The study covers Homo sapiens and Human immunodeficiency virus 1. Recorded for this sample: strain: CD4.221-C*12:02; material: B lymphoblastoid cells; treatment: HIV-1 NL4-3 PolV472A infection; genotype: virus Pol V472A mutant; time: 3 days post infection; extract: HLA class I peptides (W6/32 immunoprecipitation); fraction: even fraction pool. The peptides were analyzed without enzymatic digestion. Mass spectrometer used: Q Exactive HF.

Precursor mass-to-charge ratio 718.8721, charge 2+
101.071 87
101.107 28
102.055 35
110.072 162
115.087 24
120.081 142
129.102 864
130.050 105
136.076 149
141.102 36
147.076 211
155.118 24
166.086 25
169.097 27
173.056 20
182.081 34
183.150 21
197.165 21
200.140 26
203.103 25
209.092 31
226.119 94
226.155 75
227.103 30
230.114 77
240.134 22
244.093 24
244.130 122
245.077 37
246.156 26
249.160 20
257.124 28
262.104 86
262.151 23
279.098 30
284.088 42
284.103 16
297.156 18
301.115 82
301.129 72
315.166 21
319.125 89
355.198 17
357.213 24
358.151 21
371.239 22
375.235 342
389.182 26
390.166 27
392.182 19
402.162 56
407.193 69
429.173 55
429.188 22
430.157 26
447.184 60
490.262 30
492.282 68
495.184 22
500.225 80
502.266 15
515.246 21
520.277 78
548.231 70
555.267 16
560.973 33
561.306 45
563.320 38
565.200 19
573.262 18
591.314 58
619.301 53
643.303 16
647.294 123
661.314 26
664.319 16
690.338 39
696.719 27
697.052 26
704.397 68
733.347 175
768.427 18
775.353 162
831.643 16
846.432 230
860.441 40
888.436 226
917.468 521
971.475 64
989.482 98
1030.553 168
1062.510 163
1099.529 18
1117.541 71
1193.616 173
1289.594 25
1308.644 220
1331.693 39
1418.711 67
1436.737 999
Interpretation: KDYIALNEDLRS (confidence 50%) / KDYLALNEDLRS (confidence 50%)
Precursor neutral mass: 1435.730 Da
Peak assignments for the first candidate: {"262.151": "y(2)+", "375.235": "y(3)+", "490.262": "y(4)+", "619.301": "y(5)+", "733.347": "y(6)+", "846.432": "y(7)+", "917.468": "y(8)+", "1030.553": "y(9)+", "1193.616": "y(10)+", "1308.644": "y(11)+", "244.130": "b(2)+", "407.193": "b(3)+", "520.277": "b(4)+", "591.314": "b(5)+", "704.397": "b(6)+", "1062.510": "b(9)+", "1331.693": "b(11)+", "226.119": "b(2)-H2O+", "227.103": "b(2)-NH3+", "389.182": "b(3)-H2O+", "390.166": "b(3)-NH3+", "502.266": "b(4)-H2O+", "101.107": "a(1)+", "492.282": "a(4)+", "563.320": "a(5)+", "1436.737": "precursor+", "392.182": "internal DYI", "102.055": "imm(E)", "136.076": "imm(Y)"}
Probable second peptide in the scan: YHGAAFQLTQGDQ, charge 2, m/z 718.33; its peaks: y(1)+ 147.076, y(2)+ 262.104, b(2)+ 301.129, y(3)+ 319.125, b(3)+ 358.151, b(4)+ 429.188, y(4)+ 447.184, b(5)+ 500.225, y(5)+ 548.231, b(6)+ 647.294, y(6)+ 661.314, b(7)+ 775.353, b(8)+ 888.436, b(9)+ 989.482, b(10)+ 1117.541, b(12)+ 1289.594